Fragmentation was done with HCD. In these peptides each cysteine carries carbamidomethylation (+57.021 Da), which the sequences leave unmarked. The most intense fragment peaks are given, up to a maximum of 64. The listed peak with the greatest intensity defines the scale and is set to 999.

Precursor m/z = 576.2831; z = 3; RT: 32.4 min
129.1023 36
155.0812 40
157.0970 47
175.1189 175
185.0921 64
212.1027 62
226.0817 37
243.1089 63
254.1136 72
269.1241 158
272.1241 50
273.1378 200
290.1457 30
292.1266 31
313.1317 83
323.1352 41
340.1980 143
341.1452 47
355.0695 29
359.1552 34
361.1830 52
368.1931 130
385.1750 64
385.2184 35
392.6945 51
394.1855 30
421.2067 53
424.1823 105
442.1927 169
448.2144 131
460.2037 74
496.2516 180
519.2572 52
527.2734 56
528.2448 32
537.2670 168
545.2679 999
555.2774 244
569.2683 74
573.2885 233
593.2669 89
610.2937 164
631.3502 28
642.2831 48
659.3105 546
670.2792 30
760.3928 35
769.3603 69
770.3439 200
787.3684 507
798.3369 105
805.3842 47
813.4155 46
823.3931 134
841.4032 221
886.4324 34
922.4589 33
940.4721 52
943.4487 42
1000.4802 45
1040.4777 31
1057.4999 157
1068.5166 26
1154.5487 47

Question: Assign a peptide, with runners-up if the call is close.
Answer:
  PSSSTLPGGGVQNPSADR, 99%

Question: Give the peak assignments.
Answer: internal-PG 155.0812 | a2 157.0970 | y1 175.1189 | b2 185.0921 | internal-NP 212.1027 | internal-QN 243.1089 | b3-H2O 254.1136 | internal-PGGG 269.1241 | b3 272.1241 | y5++ 273.1378 | y2 290.1457 | b4-H2O 341.1452 | b4 359.1552 | y3 361.1830 | internal-PGGGV 368.1931 | y7++ 394.1855 | b5-H2O 442.1927 | y4 448.2144 | b5 460.2037 | internal-PGGGVQ 496.2516 | y5-NH3 528.2448 | y5 545.2679 | b6-H2O 555.2774 | y12-NH3++ 569.2683 | b6 573.2885 | y6-NH3 642.2831 | y6 659.3105 | y7-H2O 769.3603 | y7-NH3 770.3439 | y7 787.3684 | b10-H2O 823.3931 | b10 841.4032 | y8 886.4324 | b11-H2O 922.4589 | b11 940.4721 | y10 1000.4802 | y11-NH3 1040.4777 | y11 1057.4999 | y12 1154.5487

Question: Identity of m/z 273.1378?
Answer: The signal at m/z 273.1378 is annotated y5++: the last 5 residues (PSADR), charge 2+.

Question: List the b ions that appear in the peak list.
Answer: b2, b3, b4, b5, b6, b10 and b11.

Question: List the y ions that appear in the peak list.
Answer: y1, y2, y3, y4, y5, y6, y7, y8, y10, y11 and y12.

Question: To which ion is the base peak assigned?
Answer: The ion observed at m/z 545.2679 is y5. It represents the last 5 residues (PSADR), charge 1+.